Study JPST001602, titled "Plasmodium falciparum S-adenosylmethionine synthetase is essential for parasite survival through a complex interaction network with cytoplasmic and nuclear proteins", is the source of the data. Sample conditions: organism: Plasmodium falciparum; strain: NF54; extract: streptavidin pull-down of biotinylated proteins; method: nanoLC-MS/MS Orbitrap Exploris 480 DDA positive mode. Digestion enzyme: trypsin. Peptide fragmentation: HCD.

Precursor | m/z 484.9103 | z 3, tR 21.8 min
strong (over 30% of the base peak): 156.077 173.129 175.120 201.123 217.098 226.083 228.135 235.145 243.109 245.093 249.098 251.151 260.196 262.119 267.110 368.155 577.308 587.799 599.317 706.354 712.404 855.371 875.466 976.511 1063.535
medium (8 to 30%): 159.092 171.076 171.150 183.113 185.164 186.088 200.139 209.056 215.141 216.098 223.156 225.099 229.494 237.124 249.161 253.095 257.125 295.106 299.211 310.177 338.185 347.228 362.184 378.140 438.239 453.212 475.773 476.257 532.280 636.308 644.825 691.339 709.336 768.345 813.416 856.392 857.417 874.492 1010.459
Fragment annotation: y2 +LK (260.196) | y3 +S (347.228) | y5 +DH (599.317) | y6 +I (712.404) | y7 +Y (875.466) | y7²⁺ (438.239) | y8 +T (976.511) | y9 +S (1063.535) | y9²⁺ (532.280) | b2 +FN (262.119) | y10-NH3²⁺ (587.799) | b2-NH3 (245.093) | a3 (362.184) | internal-HSL (338.185) | internal-IDHS (453.212)
ID: FNQSTYIDHSLK [secure, 99%]
Molecular formula: C65H97N17O21
Monoisotopic mass: 1451.7045 Da
Precursor error: +3.1 ppm
Share of listed intensity explained: 31%
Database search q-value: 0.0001
Neutral mass: 1451.709 Da